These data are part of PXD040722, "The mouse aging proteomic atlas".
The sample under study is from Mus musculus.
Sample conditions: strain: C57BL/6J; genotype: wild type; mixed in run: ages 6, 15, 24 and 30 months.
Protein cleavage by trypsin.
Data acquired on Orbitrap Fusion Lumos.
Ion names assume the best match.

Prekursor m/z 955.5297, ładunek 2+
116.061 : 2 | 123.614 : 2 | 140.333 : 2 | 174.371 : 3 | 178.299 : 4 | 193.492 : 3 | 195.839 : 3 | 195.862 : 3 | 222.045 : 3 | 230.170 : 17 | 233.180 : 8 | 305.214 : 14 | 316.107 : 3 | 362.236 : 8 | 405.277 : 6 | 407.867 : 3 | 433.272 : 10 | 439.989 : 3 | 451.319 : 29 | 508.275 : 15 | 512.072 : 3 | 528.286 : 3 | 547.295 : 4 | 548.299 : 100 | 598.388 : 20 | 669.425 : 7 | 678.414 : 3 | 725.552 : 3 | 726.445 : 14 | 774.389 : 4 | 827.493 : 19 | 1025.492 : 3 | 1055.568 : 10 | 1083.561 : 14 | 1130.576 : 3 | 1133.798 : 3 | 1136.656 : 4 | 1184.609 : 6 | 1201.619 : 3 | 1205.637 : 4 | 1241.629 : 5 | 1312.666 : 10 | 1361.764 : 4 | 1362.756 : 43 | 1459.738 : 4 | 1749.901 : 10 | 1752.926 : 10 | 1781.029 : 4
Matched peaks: 451.32 y1 +K[TMTpro], 598.39 y2 +F, 669.43 y3 +A, 726.45 y4 +G, 827.49 y5 +T, 1136.66 y8 +D[Dehydrated]VI, 1362.76 y10 +PE, 362.24 b1 +[TMTpro]-G, 433.27 b2 +A, 548.30 b3 +D, 774.39 b5 +PE, 1083.56 b8 +D[Dehydrated]VI, 1184.61 b9 +T, 1241.63 b10 +G, 1312.67 b11 +A, 1459.74 b12 +F, 405.28 a2, 1055.57 a8, 305.21 tag ion
Top hit: [TMTpro]-GADPED[Dehydrated]VITGAFK[TMTpro] (probable)
Mods: a TMTpro tag on the N-terminus, dehydration on D6 and a TMTpro tag on K13; Chemical formula: C74[13C]14H138N16[15N]4O26; Theoretical neutral mass: 1909.0442 Da; Precursor mass error: +0.3 ppm; Neutral mass: 1909.045 Da; Order not fixed by the main ion series: P4-E5, D6-I8